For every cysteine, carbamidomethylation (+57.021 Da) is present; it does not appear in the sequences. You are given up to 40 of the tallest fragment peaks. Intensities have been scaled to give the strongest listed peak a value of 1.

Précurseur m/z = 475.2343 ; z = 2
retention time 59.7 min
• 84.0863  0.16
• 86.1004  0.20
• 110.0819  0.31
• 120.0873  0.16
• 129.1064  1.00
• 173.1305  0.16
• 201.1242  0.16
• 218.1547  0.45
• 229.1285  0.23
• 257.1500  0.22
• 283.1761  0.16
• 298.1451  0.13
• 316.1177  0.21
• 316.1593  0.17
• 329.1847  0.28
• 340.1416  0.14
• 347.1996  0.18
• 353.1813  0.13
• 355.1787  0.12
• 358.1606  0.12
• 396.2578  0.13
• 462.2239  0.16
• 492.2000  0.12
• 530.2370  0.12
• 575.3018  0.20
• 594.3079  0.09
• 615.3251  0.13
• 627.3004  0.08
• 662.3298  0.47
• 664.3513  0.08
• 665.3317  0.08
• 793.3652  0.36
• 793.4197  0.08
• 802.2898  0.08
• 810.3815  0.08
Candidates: {"GVMSLDEAK": 0.99}
Chemical formula: C39H68N10O15S | Bonds covered: 4 of 8 | Protein match: Flagellar hook-associated protein 2 (fliD, P96786) | Protein positions: 559-567 | Species: Helicobacter pylori | Measured neutral mass: 948.454 Da | Order not fixed by the main ion series: G1-V2, D6-K9
Ion assignments: 201.1242 = y2-17, 329.1847 = y3-18, 358.1606 = int. LDE, 462.2239 = y4, 575.3018 = y5, 662.3298 = y6, 793.3652 = y7

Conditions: Sample details: organism: Helicobacter pylori. The peptides come from proteins digested with trypsin.